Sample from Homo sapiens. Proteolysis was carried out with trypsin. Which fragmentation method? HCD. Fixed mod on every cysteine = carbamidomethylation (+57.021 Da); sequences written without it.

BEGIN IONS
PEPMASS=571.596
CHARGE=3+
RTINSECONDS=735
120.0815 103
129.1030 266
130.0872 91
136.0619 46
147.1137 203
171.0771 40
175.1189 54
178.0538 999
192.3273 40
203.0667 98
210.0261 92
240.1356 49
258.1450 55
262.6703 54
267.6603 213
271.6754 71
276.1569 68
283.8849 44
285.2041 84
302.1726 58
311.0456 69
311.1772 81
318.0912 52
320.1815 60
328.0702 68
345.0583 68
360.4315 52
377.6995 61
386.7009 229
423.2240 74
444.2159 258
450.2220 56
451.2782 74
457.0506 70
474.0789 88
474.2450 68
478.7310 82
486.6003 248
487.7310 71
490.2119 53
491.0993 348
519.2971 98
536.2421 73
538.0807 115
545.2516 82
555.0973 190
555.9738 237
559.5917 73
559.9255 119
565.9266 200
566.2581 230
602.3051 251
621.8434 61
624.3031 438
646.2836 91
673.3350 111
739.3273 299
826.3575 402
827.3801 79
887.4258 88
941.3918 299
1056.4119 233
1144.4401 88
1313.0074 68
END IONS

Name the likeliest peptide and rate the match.
RKPSTSDDSDSNFEK (secure)

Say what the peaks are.
624.3031 -> y5, 826.3575 -> y7, 739.3273 -> y6, 941.3918 -> y8, 129.1030 -> y1-H2O, 444.2159 -> b8++, 1056.4119 -> y9, 566.2581 -> prec-NH3+++ isotope, 386.7009 -> b7++, 147.1137 -> y1, 565.9266 -> prec-NH3+++, 120.0815 -> F immonium, 203.0667 -> SD internal, 130.0872 -> y1-NH3, 887.4258 -> b8, 285.2041 -> b2, 478.7310 -> b9-H2O++, 545.2516 -> b10++, 451.2782 -> b4-H2O, 423.2240 -> y3, 536.2421 -> b10-H2O++, 487.7310 -> b9++, 276.1569 -> y2, 377.6995 -> b7-H2O++, 320.1815 -> b6-H2O++, 258.1450 -> y2-H2O, 318.0912 -> SDD internal

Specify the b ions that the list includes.
b2, b7, b8, b9 and b10.

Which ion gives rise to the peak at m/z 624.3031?
m/z 624.3031 is identified as y5, representing the last 5 residues (SNFEK), charge 1+.

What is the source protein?
DNA topoisomerase 2-alpha (TOP2A, P11388), residues 1466 to 1480.